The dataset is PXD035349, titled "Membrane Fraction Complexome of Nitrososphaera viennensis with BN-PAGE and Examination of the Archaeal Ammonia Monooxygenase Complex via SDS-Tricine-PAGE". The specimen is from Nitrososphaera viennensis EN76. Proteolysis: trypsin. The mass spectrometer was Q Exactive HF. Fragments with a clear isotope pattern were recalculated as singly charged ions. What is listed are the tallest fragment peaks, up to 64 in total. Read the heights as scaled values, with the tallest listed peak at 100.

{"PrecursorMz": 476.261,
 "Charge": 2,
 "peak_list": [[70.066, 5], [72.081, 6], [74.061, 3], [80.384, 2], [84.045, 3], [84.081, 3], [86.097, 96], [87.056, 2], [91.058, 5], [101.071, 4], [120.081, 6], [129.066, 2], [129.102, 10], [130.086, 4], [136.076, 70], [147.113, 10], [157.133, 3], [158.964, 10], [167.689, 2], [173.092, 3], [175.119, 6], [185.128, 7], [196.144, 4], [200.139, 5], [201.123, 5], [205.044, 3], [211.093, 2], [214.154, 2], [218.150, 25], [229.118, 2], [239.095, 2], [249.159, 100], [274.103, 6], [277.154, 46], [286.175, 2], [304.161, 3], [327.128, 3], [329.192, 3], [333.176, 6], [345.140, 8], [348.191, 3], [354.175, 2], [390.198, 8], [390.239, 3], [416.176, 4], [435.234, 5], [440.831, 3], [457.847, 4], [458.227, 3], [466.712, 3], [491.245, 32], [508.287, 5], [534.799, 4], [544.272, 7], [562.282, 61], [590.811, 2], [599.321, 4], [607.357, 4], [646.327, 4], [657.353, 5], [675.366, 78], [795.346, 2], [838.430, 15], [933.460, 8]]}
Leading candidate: LYIATGDAK
How sure: secure
Competing matches: none
Elemental formula: C43H70N10O14
Explained intensity: 83%
Cleavages seen: 8 of 8
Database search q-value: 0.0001
Protein: Putative PQQ dependent glucose 1-dehydrogenase (NVIE_023630, A0A060HMB7)
Species: Nitrososphaera viennensis
Order not fixed by the main ion series: none
Peak assignments: 147.113: y1, 218.150: y2, 333.176: y3, 390.198: y4, 491.245: y5, 562.282: y6, 675.366: y7, 838.430: y8, 277.154: b2, 390.239: b3, 129.102: y1-H2O, 130.086: y1-NH3, 200.139: y2-H2O, 201.123: y2-NH3, 544.272: y6-H2O, 657.353: y7-H2O, 249.159: a2, 157.133: IA-CO internal, 173.092: AT internal, 185.128: IA internal, 274.103: TGD internal, 286.175: IAT internal, 345.140: ATGD internal, 348.191: YIA internal, 74.061: immonium T, 84.081: immonium K-NH3, 86.097: immonium L/I, 136.076: immonium Y